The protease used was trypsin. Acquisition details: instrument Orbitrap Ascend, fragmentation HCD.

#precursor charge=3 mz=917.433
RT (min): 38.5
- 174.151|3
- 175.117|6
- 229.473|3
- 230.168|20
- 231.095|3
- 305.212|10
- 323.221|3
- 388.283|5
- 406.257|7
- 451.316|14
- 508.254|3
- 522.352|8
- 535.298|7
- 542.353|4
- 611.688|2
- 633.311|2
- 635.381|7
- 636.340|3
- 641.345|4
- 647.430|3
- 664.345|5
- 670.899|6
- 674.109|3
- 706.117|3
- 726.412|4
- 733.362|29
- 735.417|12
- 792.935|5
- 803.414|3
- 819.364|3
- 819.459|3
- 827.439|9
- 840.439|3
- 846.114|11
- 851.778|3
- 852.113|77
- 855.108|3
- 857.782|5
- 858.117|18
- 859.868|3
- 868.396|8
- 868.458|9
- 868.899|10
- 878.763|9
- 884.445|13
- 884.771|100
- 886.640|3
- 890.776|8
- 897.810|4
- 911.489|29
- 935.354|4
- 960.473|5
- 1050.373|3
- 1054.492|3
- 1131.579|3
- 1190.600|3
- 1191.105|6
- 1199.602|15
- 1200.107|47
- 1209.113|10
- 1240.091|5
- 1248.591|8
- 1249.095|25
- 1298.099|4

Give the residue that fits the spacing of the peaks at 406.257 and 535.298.
The residue mass of glutamate (E) is 129.043, which matches the gap of 129.041.

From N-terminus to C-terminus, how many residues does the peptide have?
Its length is 16 residues.

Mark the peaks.
451.316 y1, 522.352 y2, 542.353 y4^2, 635.381 y6^2, 670.899 y7^2, 735.417 y8^2, 792.935 y9^2, 960.473 y12^2, 406.257 b1, 535.298 b2, 664.345 b3, 726.412 y8-H2O^2, 827.439 y10-H3PO4^2, 911.489 y12-H3PO4^2, 733.362 b4-H3PO4, 636.340 a3, 884.771 parent-H3PO4^3, 305.212 whole tag

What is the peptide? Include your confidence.
[TMTpro]-TEES[Phospho]PAS[Phospho]DEAGEK[TMTpro]EAK[TMTpro]
How sure: 0.99
Not ruled out: none

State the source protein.
Non-histone chromosomal protein HMG-14 (HMGN1, P05114, Homo sapiens), residues 83 to 98.

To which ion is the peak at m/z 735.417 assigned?
The ion observed at m/z 735.417 is y8^2. It represents the last 8 residues (EAGEKEAK), charge 2+.